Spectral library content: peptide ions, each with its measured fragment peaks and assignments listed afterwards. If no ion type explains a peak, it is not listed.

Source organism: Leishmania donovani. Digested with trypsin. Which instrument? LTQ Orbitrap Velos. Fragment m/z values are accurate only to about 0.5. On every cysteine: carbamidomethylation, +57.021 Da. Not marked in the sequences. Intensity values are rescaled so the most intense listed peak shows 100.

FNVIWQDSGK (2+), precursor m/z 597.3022
720.33 (100) [y6]
833.49 (93) [y7]
262.05 (75) [b2]
361.13 (37) [b3]
932.51 (35) [y8]
534.34 (29) [y5]
474.29 (24) [b4]
446.23 (15) [a4]
516.33 (7) [y5-H2O]
788.42 (7) [b6]
245.05 (6) [b2-NH3]
343.19 (6) [b3-H2O]
362.31 (6) [b3 13C]
990.60 (6) [b8]
Est. probability: 99%